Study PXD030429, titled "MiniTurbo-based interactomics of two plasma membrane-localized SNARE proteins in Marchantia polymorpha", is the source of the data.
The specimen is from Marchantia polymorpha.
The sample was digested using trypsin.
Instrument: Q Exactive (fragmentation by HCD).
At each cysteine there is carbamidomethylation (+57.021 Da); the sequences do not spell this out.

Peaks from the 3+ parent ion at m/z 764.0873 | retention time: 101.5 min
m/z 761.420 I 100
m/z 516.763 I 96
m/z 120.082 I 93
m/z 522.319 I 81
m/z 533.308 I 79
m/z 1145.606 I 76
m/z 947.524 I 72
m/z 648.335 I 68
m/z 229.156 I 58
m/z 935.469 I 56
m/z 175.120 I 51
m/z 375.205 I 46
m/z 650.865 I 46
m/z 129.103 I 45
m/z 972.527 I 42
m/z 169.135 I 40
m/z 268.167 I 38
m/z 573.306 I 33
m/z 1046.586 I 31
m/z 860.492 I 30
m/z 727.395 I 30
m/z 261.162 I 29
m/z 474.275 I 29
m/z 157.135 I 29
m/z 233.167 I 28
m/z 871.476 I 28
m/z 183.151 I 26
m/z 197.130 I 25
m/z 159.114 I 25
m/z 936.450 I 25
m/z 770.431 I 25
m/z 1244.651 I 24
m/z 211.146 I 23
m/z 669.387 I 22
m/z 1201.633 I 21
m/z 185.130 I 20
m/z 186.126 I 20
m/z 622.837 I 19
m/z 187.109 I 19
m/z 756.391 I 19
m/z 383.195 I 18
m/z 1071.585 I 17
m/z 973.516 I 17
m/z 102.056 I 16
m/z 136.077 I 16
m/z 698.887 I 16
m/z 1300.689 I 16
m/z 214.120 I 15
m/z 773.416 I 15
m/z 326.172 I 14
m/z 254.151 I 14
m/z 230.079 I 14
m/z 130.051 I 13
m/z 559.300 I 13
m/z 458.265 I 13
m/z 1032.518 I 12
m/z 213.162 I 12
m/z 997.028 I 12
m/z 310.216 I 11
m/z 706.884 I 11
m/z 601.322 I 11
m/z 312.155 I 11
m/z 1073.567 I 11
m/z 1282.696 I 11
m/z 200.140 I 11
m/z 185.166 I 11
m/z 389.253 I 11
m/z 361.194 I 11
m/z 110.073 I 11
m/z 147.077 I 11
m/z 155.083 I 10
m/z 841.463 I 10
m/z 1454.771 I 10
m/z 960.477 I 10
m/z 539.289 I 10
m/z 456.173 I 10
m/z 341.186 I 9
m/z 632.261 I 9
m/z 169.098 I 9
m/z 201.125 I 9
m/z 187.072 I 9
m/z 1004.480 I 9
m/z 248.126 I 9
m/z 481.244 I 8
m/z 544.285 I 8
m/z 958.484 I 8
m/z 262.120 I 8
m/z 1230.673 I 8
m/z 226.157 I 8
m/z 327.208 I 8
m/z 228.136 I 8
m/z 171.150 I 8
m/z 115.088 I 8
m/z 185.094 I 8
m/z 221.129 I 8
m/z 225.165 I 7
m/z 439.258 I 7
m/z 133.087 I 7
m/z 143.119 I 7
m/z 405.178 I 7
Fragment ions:
  761.420 y7
  516.763 b10 2+
  533.308 y5
  1145.606 b11
  947.524 y9
  648.335 y6
  935.469 b9
  175.120 y1
  573.306 b11 2+
  1046.586 y10
  860.492 y8
  157.135 a2
  185.130 b2
  186.126 y3-H2O 2+
  622.837 b12 2+
  102.056 E immonium
  1032.518 b10
  310.216 int(PIV)
  706.884 b14-H2O 2+
  389.253 y3
  110.073 H immonium
  439.258 int(EPIV)
Top hit: AIANALHDEPIVVSVLDGSTIR
Reliability: high
Chemical formula: C100H168N28O33; Theoretical neutral mass: 2289.2329 Da; Mass error: +3.1 ppm; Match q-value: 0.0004; Residues the ladder does not order: A1-I2, A3-E9, G18-S19, T20-I21